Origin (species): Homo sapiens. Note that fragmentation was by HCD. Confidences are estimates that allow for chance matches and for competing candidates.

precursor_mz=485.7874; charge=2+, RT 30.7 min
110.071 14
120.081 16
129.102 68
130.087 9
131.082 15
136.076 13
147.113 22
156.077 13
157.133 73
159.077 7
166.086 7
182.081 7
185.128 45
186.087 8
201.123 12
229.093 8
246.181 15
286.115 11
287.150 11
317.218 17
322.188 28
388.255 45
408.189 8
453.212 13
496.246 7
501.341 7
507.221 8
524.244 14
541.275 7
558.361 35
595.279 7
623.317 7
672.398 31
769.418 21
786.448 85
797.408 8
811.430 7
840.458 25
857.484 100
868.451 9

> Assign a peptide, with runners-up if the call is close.
IANNGIAAVK [secure]

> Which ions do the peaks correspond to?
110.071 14 ?
120.081 16 ?
129.102 68 y1-H2O
130.087 9 y1-NH3
131.082 15 ?
136.076 13 ?
147.113 22 y1
156.077 13 ?
157.133 73 a2
159.077 7 ?
166.086 7 ?
182.081 7 ?
185.128 45 b2
186.087 8 internal-AN
201.123 12 ?
229.093 8 internal-NN
246.181 15 y2
286.115 11 internal-NNG
287.150 11 ?
317.218 17 y3
322.188 28 ?
388.255 45 y4
408.189 8 ?
453.212 13 b5-NH3
496.246 7 ?
501.341 7 y5
507.221 8 ?
524.244 14 ?
541.275 7 ?
558.361 35 y6
595.279 7 ?
623.317 7 ?
672.398 31 y7
769.418 21 y8-NH3
786.448 85 y8
797.408 8 ?
811.430 7 ?
840.458 25 y9-NH3
857.484 100 y9
868.451 9 ?